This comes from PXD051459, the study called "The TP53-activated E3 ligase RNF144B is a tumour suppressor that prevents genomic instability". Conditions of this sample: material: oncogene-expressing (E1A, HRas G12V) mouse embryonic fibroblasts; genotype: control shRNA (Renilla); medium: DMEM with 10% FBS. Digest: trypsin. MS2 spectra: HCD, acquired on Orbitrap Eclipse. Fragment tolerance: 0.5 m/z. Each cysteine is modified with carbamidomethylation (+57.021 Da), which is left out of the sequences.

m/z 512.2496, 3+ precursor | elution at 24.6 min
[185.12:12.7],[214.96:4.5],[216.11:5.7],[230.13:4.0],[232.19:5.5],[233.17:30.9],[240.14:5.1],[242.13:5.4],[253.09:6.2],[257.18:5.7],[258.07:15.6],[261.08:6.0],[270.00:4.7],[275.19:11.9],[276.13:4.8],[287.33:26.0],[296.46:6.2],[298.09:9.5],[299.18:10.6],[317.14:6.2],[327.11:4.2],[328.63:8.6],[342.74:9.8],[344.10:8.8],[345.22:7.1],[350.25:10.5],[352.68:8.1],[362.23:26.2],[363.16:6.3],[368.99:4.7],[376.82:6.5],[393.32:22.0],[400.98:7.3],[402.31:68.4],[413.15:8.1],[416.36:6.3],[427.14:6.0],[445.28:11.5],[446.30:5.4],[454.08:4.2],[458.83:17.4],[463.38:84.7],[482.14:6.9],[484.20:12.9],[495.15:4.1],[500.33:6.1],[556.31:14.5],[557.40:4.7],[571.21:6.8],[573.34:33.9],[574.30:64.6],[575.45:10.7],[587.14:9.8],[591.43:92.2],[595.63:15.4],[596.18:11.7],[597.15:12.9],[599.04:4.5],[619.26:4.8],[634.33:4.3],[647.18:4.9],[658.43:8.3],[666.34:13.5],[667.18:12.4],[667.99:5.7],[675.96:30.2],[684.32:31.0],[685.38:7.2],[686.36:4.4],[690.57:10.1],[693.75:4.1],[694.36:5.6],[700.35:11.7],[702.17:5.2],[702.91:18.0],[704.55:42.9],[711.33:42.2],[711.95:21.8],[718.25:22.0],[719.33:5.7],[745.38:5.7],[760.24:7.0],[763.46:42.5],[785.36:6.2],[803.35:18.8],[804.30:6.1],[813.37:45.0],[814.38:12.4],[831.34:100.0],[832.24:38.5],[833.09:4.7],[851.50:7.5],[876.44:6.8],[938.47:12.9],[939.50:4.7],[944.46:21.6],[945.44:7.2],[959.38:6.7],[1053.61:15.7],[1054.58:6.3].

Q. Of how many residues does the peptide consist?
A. 13 amino acid residues.

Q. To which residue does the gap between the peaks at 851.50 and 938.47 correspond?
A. The step is 86.97; serine (S) has residue mass 87.03 and matches it.

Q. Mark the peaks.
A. 275.19 y2 | 362.23 y3 | 463.38 y4 | 591.43 y5 | 704.55 y6 | 352.68 y6 2+ | 851.50 y7 | 938.47 y8 | 1053.61 y9 | 596.18 y10 2+ | 675.96 y11 2+ | 711.33 y12 2+ | 185.12 b2 | 299.18 b5 2+ | 684.32 b6 | 342.74 b6 2+ | 831.34 b7 | 416.36 b7 2+ | 944.46 b8 | 257.18 y2-H2O | 445.28 y4-H2O | 573.34 y5-H2O | 574.30 y5-NH3 | 666.34 b6-H2O | 813.37 b7-H2O | 363.16 y3 iso1 | 575.45 y5-NH3 iso1 | 685.38 b6 iso1 | 814.38 b7-H2O iso1 | 832.24 b7 iso1 | 939.50 y8 iso1 | 945.44 b8 iso1

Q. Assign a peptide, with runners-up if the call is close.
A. IACHDSFIQTSQK [99%]

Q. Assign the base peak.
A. m/z 831.34 = b7; the first 7 residues (IACHDSF), charge 1+.

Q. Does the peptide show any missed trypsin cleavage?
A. No, none.

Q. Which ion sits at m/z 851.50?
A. The ion at m/z 851.50 is y7, corresponding to the last 7 residues (FIQTSQK), charge 1+.